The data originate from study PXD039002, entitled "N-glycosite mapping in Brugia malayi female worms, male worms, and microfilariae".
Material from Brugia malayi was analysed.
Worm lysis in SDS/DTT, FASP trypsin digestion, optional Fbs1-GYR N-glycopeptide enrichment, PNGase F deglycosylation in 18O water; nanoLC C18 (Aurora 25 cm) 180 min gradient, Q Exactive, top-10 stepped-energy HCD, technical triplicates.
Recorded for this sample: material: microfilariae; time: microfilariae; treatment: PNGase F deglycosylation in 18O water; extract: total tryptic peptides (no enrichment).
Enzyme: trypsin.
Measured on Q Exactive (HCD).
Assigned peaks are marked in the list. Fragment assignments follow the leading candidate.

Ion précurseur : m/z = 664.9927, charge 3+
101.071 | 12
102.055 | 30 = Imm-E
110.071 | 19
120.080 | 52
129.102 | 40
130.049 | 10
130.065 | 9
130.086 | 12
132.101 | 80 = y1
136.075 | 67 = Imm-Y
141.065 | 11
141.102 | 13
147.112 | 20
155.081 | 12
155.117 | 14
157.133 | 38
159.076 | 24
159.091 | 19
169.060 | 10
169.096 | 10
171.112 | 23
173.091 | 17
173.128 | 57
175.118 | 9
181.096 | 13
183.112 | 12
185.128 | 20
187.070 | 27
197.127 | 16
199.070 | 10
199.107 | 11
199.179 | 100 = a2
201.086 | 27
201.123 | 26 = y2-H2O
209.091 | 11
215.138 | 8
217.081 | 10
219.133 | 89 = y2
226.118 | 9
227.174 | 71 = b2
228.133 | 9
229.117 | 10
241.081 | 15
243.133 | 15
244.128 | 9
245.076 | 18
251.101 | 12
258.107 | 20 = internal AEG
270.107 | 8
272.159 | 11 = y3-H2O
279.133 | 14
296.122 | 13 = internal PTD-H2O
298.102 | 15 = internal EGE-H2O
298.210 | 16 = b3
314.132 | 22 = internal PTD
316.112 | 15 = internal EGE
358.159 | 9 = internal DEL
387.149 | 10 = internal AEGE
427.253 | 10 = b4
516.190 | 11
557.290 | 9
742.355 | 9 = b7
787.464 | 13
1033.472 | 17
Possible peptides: {"LLAEGEEPTDYKDELASL": "very likely"}
Calculated mass: 1991.9575 Da | Precursor error: -0.6 ppm | Share of listed intensity explained: 44% | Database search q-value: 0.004 | Protein's organism: Brugia malayi